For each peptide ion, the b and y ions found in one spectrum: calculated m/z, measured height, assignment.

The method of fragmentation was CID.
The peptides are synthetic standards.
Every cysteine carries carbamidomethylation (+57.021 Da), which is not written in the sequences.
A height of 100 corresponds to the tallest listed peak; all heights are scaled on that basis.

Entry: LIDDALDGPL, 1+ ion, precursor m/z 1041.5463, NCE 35
342.202	2	b3
401.203	3	y4
457.229	5	b4
514.287	17	y5
528.266	32	b5
585.324	13	y6
641.350	37	b6
700.351	27	y7
756.377	100	b7
813.399	80	b8
815.378	14	y8
910.452	26	b9
928.462	5	y9

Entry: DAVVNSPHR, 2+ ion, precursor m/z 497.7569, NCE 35
175.119	17	y1
187.071	29	b2
286.140	75	b3
305.656	3	y5^2+
312.178	5	y2
355.191	21	y6^2+
385.208	22	b4
404.725	61	y7^2+
409.231	32	y3
410.701	8	b8^2+
440.243	20	y8^2+
586.283	13	b6
610.306	97	y5
709.374	100	y6
808.442	9	y7
820.395	12	b8

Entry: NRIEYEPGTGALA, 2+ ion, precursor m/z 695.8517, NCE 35
271.151	1	b2
384.235	2	b3
513.278	5	b4
530.757	2	b9^2+
559.267	4	b10^2+
586.320	59	y7
594.786	35	b11^2+
638.830	3	y12^2+
651.328	100	b12^2+
676.341	12	b5
715.362	7	y8
805.384	67	b6
878.425	4	y9
902.437	1	b7
959.458	2	b8
1007.468	2	y10
1060.506	6	b9
1117.527	2	b10
1120.552	2	y11
1188.564	16	b11

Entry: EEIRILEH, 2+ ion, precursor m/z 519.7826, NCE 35
156.077	13	y1
259.092	2	b2
285.119	5	y2
390.740	30	y6^2+
398.203	4	y3
455.261	4	y7^2+
511.287	100	y4
528.278	2	b4
641.362	3	b5
667.389	3	y5
754.446	14	b6
780.473	4	y6
883.488	43	b7

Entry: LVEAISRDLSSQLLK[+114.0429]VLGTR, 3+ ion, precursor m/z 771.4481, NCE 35
276.167	16	y2
333.188	68	y3
342.202	22	b3
385.232	6	b7^2+
394.243	10	y6^2+
413.239	12	b4
442.745	9	b8^2+
446.272	69	y4
450.785	19	y7^2+
499.287	8	b9^2+
507.327	11	y8^2+
526.324	17	b5
542.803	9	b10^2+
545.341	89	y5
571.356	6	y9^2+
586.320	9	b11^2+
613.356	12	b6
614.872	21	y10^2+
650.349	42	b12^2+
658.388	12	y11^2+
706.891	41	b13^2+
714.930	32	y12^2+
763.433	4	b14^2+
787.478	100	y6
850.494	12	y14^2+
884.484	46	b8
894.010	53	y15^2+
900.562	69	y7
934.036	14	b16^2+
950.552	29	y16^2+
986.071	24	y17^2+
990.578	50	b17^2+
997.568	48	b9
1013.647	36	y8
1019.089	57	b18^2+
1050.592	48	y18^2+
1069.613	18	b19^2+
1084.600	30	b10
1100.126	9	y19^2+
1141.705	8	y9
1171.632	19	b11
1228.737	2	y10
1299.690	34	b12
1315.769	4	y11
1412.774	26	b13
1525.858	46	b14
1543.880	1	y13

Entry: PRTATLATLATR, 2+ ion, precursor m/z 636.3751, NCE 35
254.161	16	b2
276.167	4	y2
320.692	13	b6^2+
347.204	5	y3
355.209	4	b3
356.211	4	b7^2+
373.232	1	y7^2+
406.735	3	b8^2+
423.756	4	y8^2+
426.246	5	b4
460.288	16	y4
463.277	7	b9^2+
498.795	8	b10^2+
509.798	7	y10^2+
527.294	6	b5
549.319	4	b11^2+
561.336	100	y5
587.849	19	y11^2+
632.373	1	y6
640.378	1	b6
711.415	12	b7
745.457	17	y7
812.462	16	b8
846.504	23	y8
917.541	26	y9
925.547	17	b9
996.584	21	b10
1018.589	62	y10
1097.631	21	b11

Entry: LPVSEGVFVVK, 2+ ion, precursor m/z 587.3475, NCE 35
211.144	6	b2
246.181	3	y2
310.213	6	b3
345.250	2	y3
397.245	2	b4
482.279	3	y9^2+
492.318	5	y4
526.287	5	b5
530.805	100	y10^2+
648.408	17	y6
682.377	2	b7
777.451	12	y7
829.445	2	b8
864.483	51	y8
928.514	4	b9
963.551	26	y9
1027.582	3	b10
1060.604	4	y10

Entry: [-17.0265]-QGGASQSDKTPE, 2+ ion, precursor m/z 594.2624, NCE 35
245.113	56	y2
346.161	6	y3
472.209	1	b10^2+
474.256	1	y4
512.210	7	b6
520.736	3	b11^2+
538.746	1	y11^2+
676.315	4	y6
714.269	2	b8
842.364	8	b9
943.412	100	b10

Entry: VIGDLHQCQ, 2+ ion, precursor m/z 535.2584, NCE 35
213.160	15	b2
270.181	2	b3
307.107	2	y2
385.208	5	b4
429.182	8	y7^2+
435.166	3	y3
462.224	2	b8^2+
485.724	14	y8^2+
498.292	2	b5
572.225	6	y4
635.351	4	b6
685.309	10	y5
763.410	4	b7
800.336	4	y6
857.357	100	y7
923.440	17	b8
970.441	3	y8

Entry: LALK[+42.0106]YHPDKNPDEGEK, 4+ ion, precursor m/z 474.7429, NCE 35
185.128	5	b2
376.844	1	y10^3+
462.219	2	y4
533.586	10	y13^3+
564.762	4	y10^2+
571.281	100	y14^3+
583.953	2	b15^3+
594.960	29	y15^3+
714.823	3	y12^2+
799.876	2	y13^2+

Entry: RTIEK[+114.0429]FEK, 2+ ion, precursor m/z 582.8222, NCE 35
258.156	22	b2
276.155	12	y2
333.184	2	y4^2+
371.240	16	b3
371.714	5	b5^2+
423.224	23	y3
445.248	5	b6^2+
500.283	89	b4
504.772	3	y7^2+
509.769	16	b7^2+
665.362	48	y4
742.421	40	b5
794.404	8	y5
889.489	51	b6
907.488	4	y6
1008.536	12	y7
1018.532	100	b7

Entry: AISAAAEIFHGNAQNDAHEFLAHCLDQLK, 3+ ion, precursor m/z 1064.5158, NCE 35
343.198	5	b4
388.255	14	y3
414.235	7	b5
457.232	10	y7^2+
485.272	5	b6
492.750	14	y8^2+
503.282	10	y4
506.267	10	b10^2+
534.777	7	b11^2+
549.292	7	y9^2+
591.799	10	b12^2+
614.314	17	b7
616.366	14	y5
622.826	12	y10^2+
627.317	12	b13^2+
687.348	7	y11^2+
691.347	5	b14^2+
727.398	14	b8
748.368	10	b15^2+
755.877	21	y12^2+
776.397	33	y6
791.396	38	y13^2+
805.882	21	b16^2+
841.400	33	b17^2+
874.467	21	b9
905.931	14	y15^2+
909.930	64	b18^2+
913.456	57	y7
969.960	17	y16^2+
974.451	79	b19^2+
984.493	55	y8
1005.479	36	y17^2+
1011.526	52	b10
1047.985	93	b20^2+
1068.547	5	b11
1091.011	90	y19^2+
1097.577	24	y9
1104.527	38	b21^2+
1140.046	40	b22^2+
1159.540	83	y20^2+
1182.590	5	b12
1208.575	36	b23^2+
1233.074	100	y21^2+
1244.646	40	y10
1253.627	10	b13
1288.590	12	b24^2+
1289.616	48	y22^2+
1345.132	38	b25^2+
1354.138	36	y23^2+
1373.688	29	y11
1381.686	26	b14
1389.656	69	y24^2+
1402.646	95	b26^2+
1425.175	21	y25^2+
1460.693	26	y26^2+
1466.675	29	b27^2+
1495.729	26	b15
1504.209	21	y27^2+
1510.747	12	y12
1523.217	21	b28^2+
1560.751	12	y28^2+
1581.784	12	y13
1610.756	21	b16
1681.793	14	b17
1810.854	7	y15

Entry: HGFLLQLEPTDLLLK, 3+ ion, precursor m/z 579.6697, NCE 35
243.686	1	y4^2+
260.197	1	y2
284.666	3	b5^2+
348.695	11	b6^2+
373.281	2	y3
400.250	37	y7^2+
405.237	44	b7^2+
455.240	13	b4
464.771	5	y8^2+
469.758	54	b8^2+
486.365	1	y4
518.285	1	b9^2+
521.313	6	y9^2+
568.324	22	b5
585.342	1	y10^2+
601.392	1	y5
682.864	1	b12^2+
696.383	38	b6
698.427	3	y12^2+
702.440	2	y6
739.406	4	b13^2+
795.948	8	b14^2+
799.492	100	y7
800.471	46	y14^2+
809.467	14	b7
928.535	12	y8
938.509	16	b8
1041.619	9	y9